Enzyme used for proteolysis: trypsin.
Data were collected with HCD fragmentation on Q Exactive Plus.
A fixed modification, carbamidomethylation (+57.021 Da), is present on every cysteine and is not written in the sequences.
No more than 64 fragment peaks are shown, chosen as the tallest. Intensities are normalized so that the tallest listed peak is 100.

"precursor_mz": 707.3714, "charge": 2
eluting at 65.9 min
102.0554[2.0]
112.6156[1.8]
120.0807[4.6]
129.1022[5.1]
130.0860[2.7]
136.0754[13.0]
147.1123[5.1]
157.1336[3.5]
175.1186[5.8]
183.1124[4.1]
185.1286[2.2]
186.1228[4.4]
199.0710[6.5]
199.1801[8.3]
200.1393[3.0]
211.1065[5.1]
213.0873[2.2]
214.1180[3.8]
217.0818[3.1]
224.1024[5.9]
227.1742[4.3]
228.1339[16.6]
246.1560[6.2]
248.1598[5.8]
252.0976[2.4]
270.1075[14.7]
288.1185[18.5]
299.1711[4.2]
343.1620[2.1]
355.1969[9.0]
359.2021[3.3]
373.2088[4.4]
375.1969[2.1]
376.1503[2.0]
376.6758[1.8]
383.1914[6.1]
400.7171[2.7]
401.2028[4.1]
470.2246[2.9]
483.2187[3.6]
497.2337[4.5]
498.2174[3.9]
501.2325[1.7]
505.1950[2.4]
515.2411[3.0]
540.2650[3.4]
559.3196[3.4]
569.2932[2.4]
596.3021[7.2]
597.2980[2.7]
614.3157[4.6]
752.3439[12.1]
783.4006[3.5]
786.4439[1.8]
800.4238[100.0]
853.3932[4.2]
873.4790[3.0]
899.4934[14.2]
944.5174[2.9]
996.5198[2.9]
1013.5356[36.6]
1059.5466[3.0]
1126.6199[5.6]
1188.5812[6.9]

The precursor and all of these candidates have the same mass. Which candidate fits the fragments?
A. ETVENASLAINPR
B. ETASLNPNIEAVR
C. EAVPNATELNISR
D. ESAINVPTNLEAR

Selected: D, ESAINVPTNLEAR. How many b and y ions match? 1 for A, 1 for B, 1 for C and 13 for D.

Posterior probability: 99%
Ion assignments: 175.1186 (y1), 246.1560 (y2), 375.1969 (y3), 800.4238 (y7), 400.7171 (y7^2+), 899.4934 (y8), 1013.5356 (y9), 1126.6199 (y10), 217.0818 (b2), 288.1185 (b3), 401.2028 (b4), 515.2411 (b5), 614.3157 (b6), 783.4006 (y7-NH3), 199.0710 (b2-H2O), 270.1075 (b3-H2O), 383.1914 (b4-H2O), 497.2337 (b5-H2O), 498.2174 (b5-NH3), 596.3021 (b6-H2O), 102.0554 (a1), 373.2088 (a4), 157.1336 (int(AI-CO)), 185.1286 (int(AI)), 186.1228 (int(NV-CO)), 200.1393 (int(IN-CO)), 214.1180 (int(NV)), 228.1339 (int(IN)), 299.1711 (int(AIN))